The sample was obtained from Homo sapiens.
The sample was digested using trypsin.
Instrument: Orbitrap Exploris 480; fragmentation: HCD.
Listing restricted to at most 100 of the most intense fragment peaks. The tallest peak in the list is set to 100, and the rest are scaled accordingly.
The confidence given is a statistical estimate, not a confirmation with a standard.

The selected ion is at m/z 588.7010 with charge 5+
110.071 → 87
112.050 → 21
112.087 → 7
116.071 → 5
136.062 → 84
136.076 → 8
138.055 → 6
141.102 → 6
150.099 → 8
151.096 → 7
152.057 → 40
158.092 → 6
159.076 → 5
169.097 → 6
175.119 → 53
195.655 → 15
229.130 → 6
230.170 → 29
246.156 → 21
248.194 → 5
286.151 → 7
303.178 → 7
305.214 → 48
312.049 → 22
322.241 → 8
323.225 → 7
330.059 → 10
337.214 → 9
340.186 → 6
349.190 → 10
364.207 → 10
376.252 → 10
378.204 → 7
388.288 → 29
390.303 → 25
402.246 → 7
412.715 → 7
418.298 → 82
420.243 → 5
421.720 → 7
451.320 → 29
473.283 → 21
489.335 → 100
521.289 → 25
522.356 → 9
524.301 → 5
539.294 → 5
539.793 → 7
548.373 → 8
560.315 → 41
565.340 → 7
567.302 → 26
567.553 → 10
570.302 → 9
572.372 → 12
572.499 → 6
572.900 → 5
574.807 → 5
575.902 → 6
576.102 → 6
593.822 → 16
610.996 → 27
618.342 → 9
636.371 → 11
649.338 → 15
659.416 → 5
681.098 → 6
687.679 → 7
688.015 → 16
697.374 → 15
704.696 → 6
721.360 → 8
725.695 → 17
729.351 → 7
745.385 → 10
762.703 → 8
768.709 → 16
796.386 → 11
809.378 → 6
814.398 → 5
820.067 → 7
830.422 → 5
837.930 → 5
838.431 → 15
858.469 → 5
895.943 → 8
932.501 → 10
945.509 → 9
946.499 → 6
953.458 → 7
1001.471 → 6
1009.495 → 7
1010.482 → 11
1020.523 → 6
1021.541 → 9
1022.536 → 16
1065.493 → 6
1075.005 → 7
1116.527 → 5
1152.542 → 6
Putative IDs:
#1 (tmtpro)-IAM(ox)ENDDGRTEEEK(tmtpro)HSAVQR - 99%
Formula: C108[13C]14H201N33[15N]4O44S; Error: -0.5 ppm; Share of listed intensity explained: 46%; Bonds covered: 15 of 19; Taxon: Homo sapiens; Measured neutral mass: 2938.469 Da
Explained peaks: 110.071 Imm-H; 112.087 Imm-R-NH3; 158.092 y1-NH3; 175.119 y1; 286.151 y2-NH3; 303.178 y2; 305.214 cleaved tag; 340.186 y6-H2O++; 349.190 y6++; 390.303 a1; 402.246 y3; 418.298 b1; 420.243 y8+++; 473.283 y4; 489.335 b2; 560.315 y5; 565.340 y7++; 572.372 b3-CH4SO; 575.902 parent-CH4SO^5; 576.102 parent-CH4SO^5 isotope; 610.996 y13+++; 636.371 b3; 649.338 y14+++; 687.679 y15+++; 688.015 y15+++ isotope; 697.374 y6; 725.695 y16+++; 768.709 y17+++